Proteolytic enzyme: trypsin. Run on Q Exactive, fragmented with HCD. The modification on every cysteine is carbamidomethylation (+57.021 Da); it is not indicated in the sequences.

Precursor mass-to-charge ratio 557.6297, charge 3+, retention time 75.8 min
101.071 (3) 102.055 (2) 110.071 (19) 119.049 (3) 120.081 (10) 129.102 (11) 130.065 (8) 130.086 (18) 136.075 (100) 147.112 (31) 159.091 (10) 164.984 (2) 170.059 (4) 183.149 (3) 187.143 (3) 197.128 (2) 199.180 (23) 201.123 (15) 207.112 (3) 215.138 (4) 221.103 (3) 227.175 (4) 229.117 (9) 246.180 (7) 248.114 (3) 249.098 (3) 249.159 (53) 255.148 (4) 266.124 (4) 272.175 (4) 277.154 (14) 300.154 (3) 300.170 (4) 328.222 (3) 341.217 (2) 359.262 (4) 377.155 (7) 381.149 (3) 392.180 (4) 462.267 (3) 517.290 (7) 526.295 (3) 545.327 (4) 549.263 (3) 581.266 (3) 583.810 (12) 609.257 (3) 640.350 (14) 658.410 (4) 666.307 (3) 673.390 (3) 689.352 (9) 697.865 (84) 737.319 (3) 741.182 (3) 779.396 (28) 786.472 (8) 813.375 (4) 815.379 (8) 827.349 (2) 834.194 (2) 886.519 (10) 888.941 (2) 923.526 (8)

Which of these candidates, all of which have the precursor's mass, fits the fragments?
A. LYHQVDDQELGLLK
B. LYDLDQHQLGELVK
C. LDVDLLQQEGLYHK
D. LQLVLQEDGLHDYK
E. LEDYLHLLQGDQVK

Chosen: B (LYDLDQHQLGELVK). Count the b and y ions that match: 5 for A, 15 for B, 3 for C, 2 for D and 3 for E.

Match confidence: 0.99
Marked peaks:
m/z 101.07: imm. Q
m/z 102.06: imm. E
m/z 110.07: imm. H
m/z 129.10: y1-H2O
m/z 130.09: y1-NH3
m/z 136.08: imm. Y
m/z 147.11: y1
m/z 201.12: int. DL-CO
m/z 229.12: int. DL
m/z 246.18: y2
m/z 249.16: a2
m/z 266.12: int. QH
m/z 277.15: b2
m/z 300.15: int. LGE
m/z 359.26: y3
m/z 381.15: int. DQH
m/z 392.18: b3
m/z 462.27: y8++
m/z 517.29: y9-H2O++
m/z 526.30: y9++
m/z 545.33: y5
m/z 583.81: y10++
m/z 640.35: y11++
m/z 658.41: y6
m/z 689.35: y12-NH3++
m/z 697.87: y12++
m/z 779.40: y13++
m/z 786.47: y7
m/z 923.53: y8